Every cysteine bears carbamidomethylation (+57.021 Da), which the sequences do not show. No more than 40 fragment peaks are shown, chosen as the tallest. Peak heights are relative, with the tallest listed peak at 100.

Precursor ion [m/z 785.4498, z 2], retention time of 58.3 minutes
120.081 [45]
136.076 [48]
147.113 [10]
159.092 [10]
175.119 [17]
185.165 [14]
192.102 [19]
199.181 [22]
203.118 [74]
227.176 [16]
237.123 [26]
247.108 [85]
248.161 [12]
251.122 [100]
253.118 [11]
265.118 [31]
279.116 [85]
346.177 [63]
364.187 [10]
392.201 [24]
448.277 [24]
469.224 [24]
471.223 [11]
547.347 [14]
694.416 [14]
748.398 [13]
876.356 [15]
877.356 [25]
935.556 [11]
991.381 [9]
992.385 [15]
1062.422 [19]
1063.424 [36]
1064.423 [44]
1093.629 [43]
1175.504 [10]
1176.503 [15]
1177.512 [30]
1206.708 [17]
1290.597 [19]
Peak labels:
147.113: y1 +K
248.161: y2 +T
448.277: y4 +SL
547.347: y5 +V
694.416: y6 +F
935.556: y8 +LQ
1093.629: y10 +GT
1206.708: y11 +L
265.118: b2 +YT
364.187: b3 +V
247.108: b2-18
346.177: b3-18
237.123: a2
120.081: immonium F
136.076: immonium Y
First choice: YTVLGTLQFVSLTK
Conf.: very strong
Theoretical neutral mass: 1568.8814 Da | Share of listed intensity explained: 40% | Bonds covered: 9 of 13 | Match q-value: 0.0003
Probably co-isolated: FMLLADYEDYMR [z=2] - y1 175.119, b2 279.116, b3 392.201, y3 469.224, y6 876.356, y7 991.381, y8 1062.422, y9 1175.504

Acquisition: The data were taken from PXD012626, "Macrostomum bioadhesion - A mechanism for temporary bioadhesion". Species: Macrostomum lignano. Recorded for this sample: strain: DV1; material: tail tissue; extract: deglycosylated. Enzyme used for proteolysis: trypsin. MS/MS on Q Exactive, fragmentation by HCD.